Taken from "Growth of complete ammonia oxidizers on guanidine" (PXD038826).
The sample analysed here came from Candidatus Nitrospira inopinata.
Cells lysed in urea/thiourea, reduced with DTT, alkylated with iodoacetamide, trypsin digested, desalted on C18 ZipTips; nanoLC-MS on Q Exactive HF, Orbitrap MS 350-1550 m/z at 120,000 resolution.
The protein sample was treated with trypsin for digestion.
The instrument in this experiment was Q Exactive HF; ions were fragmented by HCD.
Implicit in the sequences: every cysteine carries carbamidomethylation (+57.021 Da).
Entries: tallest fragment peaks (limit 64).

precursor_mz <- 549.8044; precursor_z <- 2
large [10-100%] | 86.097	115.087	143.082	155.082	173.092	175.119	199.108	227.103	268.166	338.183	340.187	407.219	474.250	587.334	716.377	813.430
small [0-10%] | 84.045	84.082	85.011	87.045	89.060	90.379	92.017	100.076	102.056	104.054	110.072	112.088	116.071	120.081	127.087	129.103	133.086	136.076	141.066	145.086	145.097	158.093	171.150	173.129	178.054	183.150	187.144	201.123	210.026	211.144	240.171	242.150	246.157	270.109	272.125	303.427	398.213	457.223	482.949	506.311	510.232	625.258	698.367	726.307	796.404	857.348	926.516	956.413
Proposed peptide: ATLPELPMAR (firm)
Formula: C48H83N13O14S | Calculated mass: 1097.5903 Da | Mass error: +3.6 ppm | Backbone bonds with an ion: 7 of 9 | Protein match: Aspartyl/glutamyl-tRNA(Asn/Gln) amidotransferase subunit B (gatB, A0A0S4KSA2) | Species: Candidatus Nitrospira | Measured neutral mass: 1097.594 Da | Order not fixed by the main ion series: A1-T2, P7-M8
Peak annotations:
imm(E-18)	84.045
imm(L/I)	86.097
imm(E)	102.056
imm(M)	104.054
imm(R-17)	112.088
a2	145.097
b2-18	155.082
y1-17	158.093
b2	173.092
y1	175.119
int LP-28	183.150
int PE-28	199.108
int LP	211.144
int PE	227.103
y2	246.157
b3-18	268.166
int LPE	340.187
y7-18(2+)	398.213
y7(2+)	407.219
y4-17	457.223
y4	474.250
y5	587.334
y6-18	698.367
y6	716.377
y7-17	796.404
y7	813.430
y8	926.516